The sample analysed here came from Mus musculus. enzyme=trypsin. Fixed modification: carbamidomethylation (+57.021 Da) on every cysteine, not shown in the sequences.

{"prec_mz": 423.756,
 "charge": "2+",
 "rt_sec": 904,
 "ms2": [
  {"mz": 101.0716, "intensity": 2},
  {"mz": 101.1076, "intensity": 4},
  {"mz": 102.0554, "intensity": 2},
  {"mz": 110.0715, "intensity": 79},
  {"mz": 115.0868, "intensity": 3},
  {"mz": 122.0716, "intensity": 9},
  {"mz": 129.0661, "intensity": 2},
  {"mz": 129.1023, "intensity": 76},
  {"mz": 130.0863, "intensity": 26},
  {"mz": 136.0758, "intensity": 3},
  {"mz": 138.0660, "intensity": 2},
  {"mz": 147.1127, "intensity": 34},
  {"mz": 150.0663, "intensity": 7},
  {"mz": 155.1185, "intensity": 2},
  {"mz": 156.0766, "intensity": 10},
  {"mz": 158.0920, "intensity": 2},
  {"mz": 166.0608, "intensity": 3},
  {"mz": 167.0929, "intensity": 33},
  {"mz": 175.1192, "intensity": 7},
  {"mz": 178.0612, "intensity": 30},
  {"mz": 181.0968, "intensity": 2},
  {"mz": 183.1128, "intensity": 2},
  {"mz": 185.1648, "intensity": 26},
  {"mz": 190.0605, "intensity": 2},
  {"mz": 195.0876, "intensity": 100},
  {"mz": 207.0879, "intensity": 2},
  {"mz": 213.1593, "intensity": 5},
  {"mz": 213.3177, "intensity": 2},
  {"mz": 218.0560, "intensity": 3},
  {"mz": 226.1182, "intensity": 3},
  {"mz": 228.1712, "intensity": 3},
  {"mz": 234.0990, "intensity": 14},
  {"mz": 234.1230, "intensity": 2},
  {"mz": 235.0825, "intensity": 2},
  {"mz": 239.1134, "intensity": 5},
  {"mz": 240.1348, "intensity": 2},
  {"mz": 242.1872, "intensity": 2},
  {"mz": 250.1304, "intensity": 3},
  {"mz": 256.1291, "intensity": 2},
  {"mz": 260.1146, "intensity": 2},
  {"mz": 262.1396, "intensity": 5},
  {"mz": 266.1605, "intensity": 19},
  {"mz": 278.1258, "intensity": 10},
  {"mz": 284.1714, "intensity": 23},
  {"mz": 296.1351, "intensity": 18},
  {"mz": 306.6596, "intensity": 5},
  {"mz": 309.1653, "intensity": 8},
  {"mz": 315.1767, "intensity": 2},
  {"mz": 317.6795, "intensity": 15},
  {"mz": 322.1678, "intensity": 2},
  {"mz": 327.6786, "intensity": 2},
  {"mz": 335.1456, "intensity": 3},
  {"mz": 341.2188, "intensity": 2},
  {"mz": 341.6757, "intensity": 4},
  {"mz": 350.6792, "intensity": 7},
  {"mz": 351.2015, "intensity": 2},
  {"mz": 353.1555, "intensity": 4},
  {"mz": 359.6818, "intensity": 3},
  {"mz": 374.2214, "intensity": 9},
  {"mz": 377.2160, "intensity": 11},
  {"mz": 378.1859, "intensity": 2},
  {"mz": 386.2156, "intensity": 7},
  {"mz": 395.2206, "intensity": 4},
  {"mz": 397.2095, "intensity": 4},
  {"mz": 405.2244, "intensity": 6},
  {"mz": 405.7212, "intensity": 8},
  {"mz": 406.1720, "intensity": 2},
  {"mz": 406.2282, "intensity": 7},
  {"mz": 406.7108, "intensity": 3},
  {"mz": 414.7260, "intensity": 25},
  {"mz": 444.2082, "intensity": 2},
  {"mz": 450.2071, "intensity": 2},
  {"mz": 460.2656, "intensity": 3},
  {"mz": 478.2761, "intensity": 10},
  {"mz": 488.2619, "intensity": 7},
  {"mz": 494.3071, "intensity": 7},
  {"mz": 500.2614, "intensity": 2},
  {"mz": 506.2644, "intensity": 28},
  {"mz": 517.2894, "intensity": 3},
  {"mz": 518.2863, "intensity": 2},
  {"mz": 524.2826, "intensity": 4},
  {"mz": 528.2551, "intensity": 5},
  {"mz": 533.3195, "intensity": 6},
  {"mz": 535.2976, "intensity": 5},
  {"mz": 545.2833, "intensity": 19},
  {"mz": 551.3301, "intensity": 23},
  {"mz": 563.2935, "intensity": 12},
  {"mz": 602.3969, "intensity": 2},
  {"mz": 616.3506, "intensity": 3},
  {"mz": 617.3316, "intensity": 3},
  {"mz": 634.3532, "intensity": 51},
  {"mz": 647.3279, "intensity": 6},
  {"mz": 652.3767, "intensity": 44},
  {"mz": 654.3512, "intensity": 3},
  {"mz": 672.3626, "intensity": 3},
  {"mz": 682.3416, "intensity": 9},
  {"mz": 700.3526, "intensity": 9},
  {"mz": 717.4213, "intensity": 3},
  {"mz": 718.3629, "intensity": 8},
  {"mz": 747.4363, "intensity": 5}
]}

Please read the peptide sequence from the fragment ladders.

The precursor sits at m/z 423.756 with charge 2+, so the neutral mass is 845.497 Da.

With water plus a proton (19.018) as the starting point, the y ladder from the C-terminus reads:
y1 175.1192: +156.1014 = R
y3 377.2160: +202.0968 = perhaps A + M, or T + T (order unknown)
y5 634.3532: +257.1372 = perhaps E + K, or R + T (order unknown)
y6 747.4363: +113.0831 = L/I
Remainder from the last y ion to MH+: 99.07 = V

That gives VL[257.1372 Da][202.0968 Da]R; these steps do not settle the rest. Leu and Ile weigh the same, so both are written L.

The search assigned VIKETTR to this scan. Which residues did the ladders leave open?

257.1372 Da is KE, whose residues add up to 257.138.
202.0968 Da is TT, whose residues add up to 202.095.
The whole peptide comes to 845.497 Da, against 845.497 measured.

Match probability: 0.95
Peak assignments: Imm-K 101.11 | Imm-E 102.06 | y1-NH3 158.09 | y1 175.12 | a2 185.16 | b2 213.16 | y5-NH3²⁺ 309.17 | y5²⁺ 317.68 | y6²⁺ 374.22 | y3 377.22 | y5-NH3 617.33 | y5 634.35 | y6 747.44